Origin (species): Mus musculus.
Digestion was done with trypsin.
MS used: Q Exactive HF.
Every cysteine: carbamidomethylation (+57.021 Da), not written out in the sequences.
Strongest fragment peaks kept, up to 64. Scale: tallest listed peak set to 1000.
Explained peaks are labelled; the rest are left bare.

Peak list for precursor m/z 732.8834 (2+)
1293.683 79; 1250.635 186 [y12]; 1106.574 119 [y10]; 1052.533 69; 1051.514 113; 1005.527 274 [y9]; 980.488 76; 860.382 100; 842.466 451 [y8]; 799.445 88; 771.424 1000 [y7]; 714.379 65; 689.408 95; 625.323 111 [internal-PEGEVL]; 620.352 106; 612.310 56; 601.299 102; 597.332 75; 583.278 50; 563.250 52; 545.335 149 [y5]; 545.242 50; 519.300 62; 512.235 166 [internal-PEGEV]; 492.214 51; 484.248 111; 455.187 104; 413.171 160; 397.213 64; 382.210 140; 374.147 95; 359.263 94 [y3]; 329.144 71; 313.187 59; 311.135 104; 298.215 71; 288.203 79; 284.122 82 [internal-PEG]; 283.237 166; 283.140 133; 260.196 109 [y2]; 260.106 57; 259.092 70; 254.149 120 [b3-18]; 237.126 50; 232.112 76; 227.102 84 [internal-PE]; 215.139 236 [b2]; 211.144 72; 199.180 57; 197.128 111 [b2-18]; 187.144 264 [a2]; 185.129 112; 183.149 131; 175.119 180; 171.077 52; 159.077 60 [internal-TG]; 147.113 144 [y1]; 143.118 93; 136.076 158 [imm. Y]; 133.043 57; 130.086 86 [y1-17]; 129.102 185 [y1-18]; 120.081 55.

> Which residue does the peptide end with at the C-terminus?
Lysine, K.

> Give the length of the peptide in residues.
Length: 14 residues.

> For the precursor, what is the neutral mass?
A neutral mass of 1463.752 Da follows from (m/z − 1.00728) × 2.

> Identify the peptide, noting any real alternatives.
ITGSTYAPEGEVLK
Estimated confidence: 99%

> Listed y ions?
y1, y2, y3, y5, y7, y8, y9, y10 and y12.

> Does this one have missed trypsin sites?
No.